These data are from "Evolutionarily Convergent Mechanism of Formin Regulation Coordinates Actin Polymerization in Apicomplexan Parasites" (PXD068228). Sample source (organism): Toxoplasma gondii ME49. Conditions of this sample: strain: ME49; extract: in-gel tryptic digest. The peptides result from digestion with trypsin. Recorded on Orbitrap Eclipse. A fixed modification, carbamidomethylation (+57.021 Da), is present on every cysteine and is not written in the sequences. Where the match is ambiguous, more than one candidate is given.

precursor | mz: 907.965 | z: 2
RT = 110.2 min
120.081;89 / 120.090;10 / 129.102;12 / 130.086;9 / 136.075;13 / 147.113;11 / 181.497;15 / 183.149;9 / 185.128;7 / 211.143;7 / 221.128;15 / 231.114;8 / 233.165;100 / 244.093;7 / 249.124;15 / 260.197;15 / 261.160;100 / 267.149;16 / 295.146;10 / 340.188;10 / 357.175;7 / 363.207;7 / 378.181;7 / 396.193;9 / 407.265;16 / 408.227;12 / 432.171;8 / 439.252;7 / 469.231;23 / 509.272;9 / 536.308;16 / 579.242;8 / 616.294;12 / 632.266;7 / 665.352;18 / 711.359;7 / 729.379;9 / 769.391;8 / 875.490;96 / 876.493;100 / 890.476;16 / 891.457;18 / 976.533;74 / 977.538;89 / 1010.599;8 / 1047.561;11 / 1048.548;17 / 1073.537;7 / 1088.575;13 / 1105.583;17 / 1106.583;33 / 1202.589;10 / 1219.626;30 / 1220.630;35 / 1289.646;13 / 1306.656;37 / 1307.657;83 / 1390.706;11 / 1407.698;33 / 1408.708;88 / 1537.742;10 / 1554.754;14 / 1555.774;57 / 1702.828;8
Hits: {"IFFTSNETPLEEFLK": "99%"}
Mods: none; Calculated mass: 1813.9138 Da; From protein: Diaminopimelate decarboxylase (TGME49_278740, S8EW98); Position in protein: 245-259; Taxon: Toxoplasma gondii; Precursor neutral mass: 1813.915 Da
Peak identities: y_1 147.113; y_2 260.197; y_3 407.265; y_4 536.308; y_5 665.352; y_7 875.490; y_8 976.533; y_9 1105.583; y_10 1219.626; y_11 1306.656; y_12 1407.698; y_13 1554.754; b_2 261.160; b_3 408.227; b_4 509.272; y_1-H2O 129.102; y_1-NH3 130.086; y_10-NH3 1202.589; y_11-NH3 1289.646; b_13-H2O 1537.742; a_2 233.165; int. PL-CO 183.149; int. PL 211.143; int. FT-CO 221.128; int. FT-H2O 231.114; int. NE 244.093; int. FT 249.124; int. FF-CO 267.149; int. FF 295.146; int. PLE 340.188; int. FFT-H2O 378.181; int. FFT 396.193; int. TSNE 432.171; int. PLEE 469.231; int. PLEEF 616.294; int. PLEEFL 729.379; immonium F 120.081; y_7+i 876.493; y_8+i 977.538; y_10+i 1220.630